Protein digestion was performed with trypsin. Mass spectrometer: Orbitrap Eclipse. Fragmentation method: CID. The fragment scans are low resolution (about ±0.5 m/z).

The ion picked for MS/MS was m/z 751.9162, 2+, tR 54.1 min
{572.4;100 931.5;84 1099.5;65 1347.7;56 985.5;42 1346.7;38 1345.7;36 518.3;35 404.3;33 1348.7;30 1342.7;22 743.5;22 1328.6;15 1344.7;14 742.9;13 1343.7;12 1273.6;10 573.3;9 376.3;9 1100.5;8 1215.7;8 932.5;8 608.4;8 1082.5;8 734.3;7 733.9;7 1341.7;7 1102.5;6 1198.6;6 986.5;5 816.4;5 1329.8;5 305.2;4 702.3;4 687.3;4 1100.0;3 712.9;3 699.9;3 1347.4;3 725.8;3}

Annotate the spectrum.
572.4 = y_5, 687.3 = y_6 +D, 985.5 = y_9 +PSN, 1099.5 = y_10 +N, 404.3 = b_1 +(+304.21)-V, 518.3 = b_2 +N, 702.3 = b_4 +PS, 816.4 = b_5 +N, 931.5 = b_6 +D, 1102.5 = b_8 +GN, 1215.7 = b_9 +I, 1328.6 = b_10 +I, 1082.5 = y_10-NH3, 1198.6 = b_9-NH3, 376.3 = a_1, 742.9 = prec-H2O++, 573.3 = y_5 13C, 932.5 = b_6 13C, 986.5 = y_9 13C, 1329.8 = b_10 13C

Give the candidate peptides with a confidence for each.
(+304.21)-VNPSNDGNIIR
Certainty: high, 99%

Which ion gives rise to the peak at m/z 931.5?
At m/z 931.5: b_6, corresponding to the first 6 residues (VNPSND), charge 1+.

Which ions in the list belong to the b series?
b1, b2, b4, b5, b6, b8, b9 and b10.